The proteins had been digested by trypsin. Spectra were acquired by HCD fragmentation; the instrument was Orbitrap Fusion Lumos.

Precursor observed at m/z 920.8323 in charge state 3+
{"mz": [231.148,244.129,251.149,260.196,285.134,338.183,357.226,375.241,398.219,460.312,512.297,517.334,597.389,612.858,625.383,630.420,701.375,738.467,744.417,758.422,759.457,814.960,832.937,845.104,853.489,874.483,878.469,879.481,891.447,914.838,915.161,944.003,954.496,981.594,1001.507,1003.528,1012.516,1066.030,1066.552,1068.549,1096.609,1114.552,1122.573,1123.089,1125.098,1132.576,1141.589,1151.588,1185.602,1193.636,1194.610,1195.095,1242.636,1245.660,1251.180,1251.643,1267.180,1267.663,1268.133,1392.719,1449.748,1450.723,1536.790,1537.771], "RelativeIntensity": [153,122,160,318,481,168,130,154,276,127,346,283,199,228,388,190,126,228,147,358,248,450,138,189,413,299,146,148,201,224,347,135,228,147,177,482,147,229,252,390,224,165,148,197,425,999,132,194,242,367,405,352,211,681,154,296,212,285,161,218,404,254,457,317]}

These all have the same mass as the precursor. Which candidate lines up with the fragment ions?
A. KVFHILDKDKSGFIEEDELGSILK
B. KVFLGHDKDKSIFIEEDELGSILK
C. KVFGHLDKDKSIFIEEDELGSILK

A; KVFHILDKDKSGFIEEDELGSILK.

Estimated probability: 0.99
Peaks accounted for: 260.196 -> y2; 460.312 -> y4; 517.334 -> y5; 630.420 -> y6; 759.457 -> y7; 874.483 -> y8; 1003.528 -> y9; 1132.576 -> y10; 1245.660 -> y11; 1392.719 -> y12; 1449.748 -> y13; 1536.790 -> y14; 832.937 -> y15²⁺; 954.496 -> y17²⁺; 1068.549 -> y19²⁺; 1125.098 -> y20²⁺; 1193.636 -> y21²⁺; 1267.180 -> y22²⁺; 845.104 -> y22³⁺; 375.241 -> b3; 512.297 -> b4; 625.383 -> b5; 738.467 -> b6; 853.489 -> b7; 981.594 -> b8; 1096.609 -> b9; 612.858 -> b10²⁺; 758.422 -> b13²⁺; 814.960 -> b14²⁺; 879.481 -> b15²⁺; 944.003 -> b16²⁺; 1001.507 -> b17²⁺; 1066.030 -> b18²⁺; 1122.573 -> b19²⁺; 1194.610 -> b21²⁺; 1114.552 -> y10-H2O; 357.226 -> b3-H2O; 1185.602 -> b21-H2O²⁺; 1242.636 -> b22-NH3²⁺; 597.389 -> a5; 914.838 -> prec-H2O³⁺; 915.161 -> prec-NH3³⁺; 244.129 -> int. DK; 251.149 -> int. HI; 285.134 -> int. FH; 398.219 -> int. FHI